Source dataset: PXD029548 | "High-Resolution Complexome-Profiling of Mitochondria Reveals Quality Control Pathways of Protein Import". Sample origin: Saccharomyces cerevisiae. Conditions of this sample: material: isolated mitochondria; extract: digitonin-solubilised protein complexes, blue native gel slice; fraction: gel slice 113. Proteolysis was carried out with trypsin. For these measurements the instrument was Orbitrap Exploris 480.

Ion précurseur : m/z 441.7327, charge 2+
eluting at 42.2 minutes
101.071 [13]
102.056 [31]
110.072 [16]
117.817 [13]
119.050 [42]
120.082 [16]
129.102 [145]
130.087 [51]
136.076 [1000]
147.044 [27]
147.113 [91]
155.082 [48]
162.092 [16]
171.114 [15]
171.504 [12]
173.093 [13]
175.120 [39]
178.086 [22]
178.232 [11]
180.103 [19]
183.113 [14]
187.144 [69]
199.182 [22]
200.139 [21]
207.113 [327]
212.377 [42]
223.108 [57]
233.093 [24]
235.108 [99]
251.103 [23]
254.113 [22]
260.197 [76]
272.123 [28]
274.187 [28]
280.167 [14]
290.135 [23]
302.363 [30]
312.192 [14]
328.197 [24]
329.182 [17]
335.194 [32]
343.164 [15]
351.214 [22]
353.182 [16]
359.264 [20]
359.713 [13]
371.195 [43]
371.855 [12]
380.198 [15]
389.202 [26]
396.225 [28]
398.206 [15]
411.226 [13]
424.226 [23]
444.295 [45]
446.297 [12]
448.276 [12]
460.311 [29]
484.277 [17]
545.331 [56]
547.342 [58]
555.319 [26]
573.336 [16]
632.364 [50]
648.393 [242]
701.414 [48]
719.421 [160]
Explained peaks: y1 +K at 147.113; y3 +TS at 335.194; y4 +L at 448.276; y5 +P at 545.331; y6 +S at 632.364; b2 +YS at 251.103; y1-18 at 129.102; y1-17 at 130.087; b2-18 at 233.093; a2 at 223.108; internal SSP-18 at 254.113; internal SSP at 272.123; internal PLT at 312.192; imm. Y at 136.076
Potential peptides: {"YSSPLTSK": 0.98}
Theoretical neutral mass: 881.4494 Da | Mass error: +1.6 ppm | Matched intensity: 44% | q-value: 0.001 | Protein: Protein CWH43 (CWH43, P25618) | Residues: 140-147 | Precursor neutral mass: 881.451 Da